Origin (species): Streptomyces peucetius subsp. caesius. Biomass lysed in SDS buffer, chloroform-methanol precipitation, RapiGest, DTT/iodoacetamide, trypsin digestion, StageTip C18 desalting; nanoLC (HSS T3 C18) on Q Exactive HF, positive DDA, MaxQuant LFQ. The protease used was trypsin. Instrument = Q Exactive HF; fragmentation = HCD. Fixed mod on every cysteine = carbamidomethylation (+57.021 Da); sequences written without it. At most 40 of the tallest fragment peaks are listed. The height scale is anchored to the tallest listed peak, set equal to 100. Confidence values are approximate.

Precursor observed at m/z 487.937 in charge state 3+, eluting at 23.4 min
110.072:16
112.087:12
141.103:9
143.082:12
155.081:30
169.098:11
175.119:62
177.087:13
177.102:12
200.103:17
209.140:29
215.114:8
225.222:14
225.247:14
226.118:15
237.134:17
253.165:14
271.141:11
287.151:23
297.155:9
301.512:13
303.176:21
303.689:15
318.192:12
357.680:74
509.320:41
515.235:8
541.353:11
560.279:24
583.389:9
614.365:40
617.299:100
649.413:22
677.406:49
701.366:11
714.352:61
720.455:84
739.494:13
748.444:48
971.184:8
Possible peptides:
1. IRPAAPAAPGAGEAGR | firm
Modifications: none | Calculated monoisotopic mass: 1460.7848 Da | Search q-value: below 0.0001 | Observed mass: 1460.789 Da
Fragment matches:
110.072:16 = ?
112.087:12 = immonium R-NH3
141.103:9 = internal PA-CO
143.082:12 = internal AA
155.081:30 = internal PG
169.098:11 = internal PA
175.119:62 = y1
177.087:13 = ?
177.102:12 = ?
200.103:17 = ?
209.140:29 = ?
215.114:8 = y2-NH3
225.222:14 = ?
225.247:14 = ?
226.118:15 = internal APG
237.134:17 = ?
253.165:14 = b2-NH3
271.141:11 = ?
287.151:23 = ?
297.155:9 = internal AAPG
301.512:13 = ?
303.176:21 = y3
303.689:15 = b6²⁺
318.192:12 = ?
357.680:74 = y8²⁺
509.320:41 = b5
515.235:8 = ?
541.353:11 = ?
560.279:24 = y6
583.389:9 = ?
614.365:40 = ?
617.299:100 = y7
649.413:22 = a7
677.406:49 = b7
701.366:11 = ?
714.352:61 = y8
720.455:84 = a8
739.494:13 = ?
748.444:48 = b8
971.184:8 = ?